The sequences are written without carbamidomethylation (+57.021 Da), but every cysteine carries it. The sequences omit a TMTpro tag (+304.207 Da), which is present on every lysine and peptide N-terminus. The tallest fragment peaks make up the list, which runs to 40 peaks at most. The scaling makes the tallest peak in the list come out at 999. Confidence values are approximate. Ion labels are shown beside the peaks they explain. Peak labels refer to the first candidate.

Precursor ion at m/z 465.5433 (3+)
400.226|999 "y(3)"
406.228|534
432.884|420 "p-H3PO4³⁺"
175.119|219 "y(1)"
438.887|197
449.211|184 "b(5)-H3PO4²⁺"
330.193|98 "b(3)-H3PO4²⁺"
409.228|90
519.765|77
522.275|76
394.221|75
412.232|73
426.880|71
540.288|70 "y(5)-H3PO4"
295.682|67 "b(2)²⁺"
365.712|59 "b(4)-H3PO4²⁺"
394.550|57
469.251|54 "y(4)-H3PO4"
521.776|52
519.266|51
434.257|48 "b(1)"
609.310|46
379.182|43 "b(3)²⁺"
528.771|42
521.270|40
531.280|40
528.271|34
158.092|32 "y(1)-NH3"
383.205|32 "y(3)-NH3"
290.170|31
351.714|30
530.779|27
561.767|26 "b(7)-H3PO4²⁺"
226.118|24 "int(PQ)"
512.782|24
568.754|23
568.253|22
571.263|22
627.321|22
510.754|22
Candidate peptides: {"ERS[Phospho]AS[Phospho]PQR": "firm"}
PTMs: phosphorylation on S3 and phosphorylation on S5
Formula: C44[13C]7H90N16[15N]2O23P2
Intensity explained: 57%
Species: Homo sapiens
Residues whose order the peaks leave open: A4-S5, P6-Q7

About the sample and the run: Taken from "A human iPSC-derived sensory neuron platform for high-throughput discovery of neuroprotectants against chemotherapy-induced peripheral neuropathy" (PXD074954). The sample material stems from Homo sapiens. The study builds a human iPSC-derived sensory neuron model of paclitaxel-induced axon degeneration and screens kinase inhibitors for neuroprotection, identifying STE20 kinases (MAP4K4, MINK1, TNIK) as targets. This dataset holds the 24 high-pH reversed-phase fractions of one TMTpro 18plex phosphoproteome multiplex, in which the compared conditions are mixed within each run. Experimental condition: run type: fraction series; extract: Fe-NTA phosphopeptide enrichment; fraction: 17. Protein digestion was performed with trypsin. Peptides were fragmented with HCD and the spectra were recorded on Orbitrap Ascend.